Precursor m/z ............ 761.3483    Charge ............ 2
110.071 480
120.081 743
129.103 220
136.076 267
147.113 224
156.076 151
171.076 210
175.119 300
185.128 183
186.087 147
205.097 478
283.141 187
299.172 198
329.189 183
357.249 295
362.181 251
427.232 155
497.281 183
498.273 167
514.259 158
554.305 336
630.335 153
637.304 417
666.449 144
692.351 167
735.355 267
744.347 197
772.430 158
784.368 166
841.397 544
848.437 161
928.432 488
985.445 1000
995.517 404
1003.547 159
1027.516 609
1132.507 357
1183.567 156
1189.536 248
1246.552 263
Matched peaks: 120.081 imm F | 175.119 y1 | 186.087 GAG internal | 205.097 b2 | 637.304 y7 | 784.368 y8 | 841.397 y9 | 928.432 y10 | 985.445 y11 | 1132.507 y12 | 1189.536 y13 | 1246.552 y14
Peptide call: FGAGGFGSGFGGSFGGR
Reliability: 99%
PTMs: none; Elemental formula: C69H92N20O20; Precursor error: +1.6 ppm; Matched intensity: 45%; Bonds covered: 10 of 16; Protein: KRT4 protein (KRT4, A4IFP2); Position in protein: 90-106; Organism: Bos taurus; Termini: one end was not made by the enzyme; Order not fixed by the main ion series: F1-G2, G11-G16

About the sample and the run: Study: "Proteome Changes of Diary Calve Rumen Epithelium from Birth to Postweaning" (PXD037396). The analysed material came from Bos taurus. The sample: strain: Holstein; material: rumen epithelium. The digest was prepared with trypsin. The mass spectrometer used was Q Exactive HF, with HCD as the fragmentation method.